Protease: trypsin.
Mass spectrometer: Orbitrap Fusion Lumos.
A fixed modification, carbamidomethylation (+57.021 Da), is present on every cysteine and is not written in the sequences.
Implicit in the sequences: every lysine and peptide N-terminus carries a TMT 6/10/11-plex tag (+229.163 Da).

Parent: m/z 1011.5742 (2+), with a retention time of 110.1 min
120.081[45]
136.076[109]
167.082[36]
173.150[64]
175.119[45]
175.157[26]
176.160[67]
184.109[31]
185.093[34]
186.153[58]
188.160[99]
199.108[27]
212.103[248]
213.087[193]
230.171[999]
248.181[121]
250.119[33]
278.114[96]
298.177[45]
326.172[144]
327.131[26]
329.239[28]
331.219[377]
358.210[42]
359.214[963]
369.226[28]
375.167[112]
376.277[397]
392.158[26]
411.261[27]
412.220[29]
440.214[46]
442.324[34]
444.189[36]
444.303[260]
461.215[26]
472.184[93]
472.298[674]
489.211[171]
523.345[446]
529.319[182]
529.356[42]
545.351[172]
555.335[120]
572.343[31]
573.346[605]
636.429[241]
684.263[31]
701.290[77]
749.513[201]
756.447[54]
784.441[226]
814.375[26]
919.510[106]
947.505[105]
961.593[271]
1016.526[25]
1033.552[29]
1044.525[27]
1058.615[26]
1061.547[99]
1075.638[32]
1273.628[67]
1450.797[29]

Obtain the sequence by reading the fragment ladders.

Precursor (2+) at m/z 1011.5742: neutral mass 2021.134 Da.

y series, reading in from the C-terminus, initial value water plus a proton (19.018):
y1 376.277: +357.259 = K(+229.16)
y2 523.345: +147.068 = F
y3 636.429: +113.084 = L/I
y4 749.513: +113.084 = L/I
y6 961.593: +212.080 = a mass that would fit D + P
y7 1075.638: +114.045 = N
Mass difference, last y ion to MH+: 946.50 = a gap, left open

b ladder (N-terminus first), start = proton (1.007):
b1 359.214: +358.207 = E with the terminal +229.16
b2 472.298: +113.084 = L/I
b3 573.346: +101.048 = T
b5 784.441: +211.095 = a mass that would fit N + P
b6 947.505: +163.064 = Y
b7 1061.547: +114.042 = N
b9 1273.628: +212.081 = a mass that would fit D + P

Sequence with mass gaps: ELT[gap 211.095]YN[gap 212.081]LLFK. L is written for L/I.

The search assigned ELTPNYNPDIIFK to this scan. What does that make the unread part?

211.095: PN, 211.096 by calculation
212.081: PD, 212.080 by calculation
Peptide mass: 2021.124 Da (calculated).

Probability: 99%
Assigned peaks: cleaved tag (230.171), b1 (359.214), b2 (472.298), b3 (573.346), y2 (523.345), y1 (376.277), a1 (331.219), y6 (961.593), a2 (444.303), internal PN (212.103), y3 (636.429), b5 (784.441), y4 (749.513), internal PD (213.087), y7-H2O 2+ (529.319), a3 (545.351), internal PNYN (489.211), internal PDI (326.172), b3-H2O (555.335), internal PNY (375.167), Imm-Y (136.076), a6 (919.510), b6 (947.505), b7 (1061.547), internal NY (278.114), internal PNYNPD (701.290), b9 (1273.628), a5 (756.447), internal NPDI (440.214), Imm-F (120.081), internal PD-CO (185.093), internal NY-CO (250.119), y7 (1075.638), internal PN-CO (184.109), a7 (1033.552), b7-NH3 (1044.525), internal TP (199.108), y7-NH3 (1058.615), internal NPD (327.131), internal NYN (392.158)